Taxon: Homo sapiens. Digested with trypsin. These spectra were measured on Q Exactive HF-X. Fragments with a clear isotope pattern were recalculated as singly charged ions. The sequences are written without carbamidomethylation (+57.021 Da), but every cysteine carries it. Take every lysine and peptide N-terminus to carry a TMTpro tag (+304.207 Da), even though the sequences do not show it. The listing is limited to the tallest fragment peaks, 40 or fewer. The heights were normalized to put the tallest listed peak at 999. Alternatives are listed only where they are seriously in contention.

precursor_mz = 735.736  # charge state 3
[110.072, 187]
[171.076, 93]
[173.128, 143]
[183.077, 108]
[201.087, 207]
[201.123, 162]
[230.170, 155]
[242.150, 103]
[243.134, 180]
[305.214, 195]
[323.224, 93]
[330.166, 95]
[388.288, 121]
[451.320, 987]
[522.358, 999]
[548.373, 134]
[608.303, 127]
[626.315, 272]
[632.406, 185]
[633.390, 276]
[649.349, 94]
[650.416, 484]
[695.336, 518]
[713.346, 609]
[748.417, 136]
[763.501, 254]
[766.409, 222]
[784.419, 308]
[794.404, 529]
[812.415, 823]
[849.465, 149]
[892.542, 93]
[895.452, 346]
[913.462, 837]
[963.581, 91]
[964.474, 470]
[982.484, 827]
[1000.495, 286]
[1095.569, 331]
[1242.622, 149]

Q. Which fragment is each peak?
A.
451.32 → y1 +K
522.36 → y2 +A
650.42 → y3 +Q
763.50 → y4 +L
892.54 → y5 +E
963.58 → y6 +A
626.32 → b3 +SSM[Oxidation]
713.35 → b4 +S
812.42 → b5 +V
913.46 → b6 +T
1000.50 → b7 +S
1242.62 → b9 +LE
632.41 → y3-H2O
633.39 → y3-NH3
608.30 → b3-H2O
649.35 → b4-CH4SO
695.34 → b4-H2O
748.42 → b5-CH4SO
794.40 → b5-H2O
849.47 → b6-CH4SO
895.45 → b6-H2O
982.48 → b7-H2O
1095.57 → b8-H2O
784.42 → a5
173.13 → VT-CO internal
183.08 → EA-H2O internal
201.09 → EA internal
201.12 → VT internal
242.15 → LQ internal
243.13 → LE internal
330.17 → SLE internal
305.21 → cleaved tag

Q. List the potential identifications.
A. SSM[Oxidation]SVTSLEAELQAK (prob. 99%)